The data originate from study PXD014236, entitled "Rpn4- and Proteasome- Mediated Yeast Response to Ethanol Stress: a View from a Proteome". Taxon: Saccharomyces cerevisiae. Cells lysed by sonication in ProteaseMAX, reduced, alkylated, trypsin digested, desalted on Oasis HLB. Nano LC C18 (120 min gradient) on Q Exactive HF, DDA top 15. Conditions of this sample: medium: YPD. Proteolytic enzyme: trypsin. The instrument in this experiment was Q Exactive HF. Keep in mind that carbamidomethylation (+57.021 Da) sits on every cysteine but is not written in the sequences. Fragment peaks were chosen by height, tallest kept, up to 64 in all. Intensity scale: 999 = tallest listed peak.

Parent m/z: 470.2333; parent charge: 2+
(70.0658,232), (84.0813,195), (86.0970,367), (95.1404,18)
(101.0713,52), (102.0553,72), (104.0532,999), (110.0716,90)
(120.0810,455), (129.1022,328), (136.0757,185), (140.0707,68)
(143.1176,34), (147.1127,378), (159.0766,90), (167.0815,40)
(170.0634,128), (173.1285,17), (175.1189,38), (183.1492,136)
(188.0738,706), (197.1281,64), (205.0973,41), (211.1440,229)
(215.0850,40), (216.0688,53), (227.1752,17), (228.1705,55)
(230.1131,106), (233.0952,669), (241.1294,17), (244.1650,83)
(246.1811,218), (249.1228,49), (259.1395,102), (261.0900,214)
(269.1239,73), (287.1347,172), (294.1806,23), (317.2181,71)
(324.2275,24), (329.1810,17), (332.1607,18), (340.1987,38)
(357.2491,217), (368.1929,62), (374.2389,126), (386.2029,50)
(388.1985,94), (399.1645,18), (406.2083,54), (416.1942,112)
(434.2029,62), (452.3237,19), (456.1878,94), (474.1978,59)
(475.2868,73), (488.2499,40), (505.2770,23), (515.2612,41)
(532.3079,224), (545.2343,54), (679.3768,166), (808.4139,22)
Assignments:
147.1127,y1+ +K
246.1811,y2+ +V
317.2181,y3+ +A
374.2389,y4+ +G
475.2868,y5+ +T
532.3079,y6+ +G
679.3768,y7+ +F
808.4139,y8+ +E
261.0900,b2+ +ME
129.1022,y1-H2O+
228.1705,y2-H2O+
233.0952,a2+
159.0766,GT internal
205.0973,FG internal
230.1131,TGA internal
287.1347,GTGA internal
329.1810,TGAV internal
84.0813,K-NH3 immonium
102.0553,E immonium
104.0532,M immonium
120.0810,F immonium
Best match: MEFGTGAVK
Estimated probability: 99%
Mods: none | Molecular formula: C41H66N10O13S | Monoisotopic mass: 938.4532 Da | Backbone bonds with an ion: 8 of 8 | Source protein: Valine--tRNA ligase, mitochondrial (VAS1, P07806) | Position in protein: 428-436 | Protein's organism: Saccharomyces cerevisiae | Neutral mass: 938.452 Da | Order not shown by the fragments: none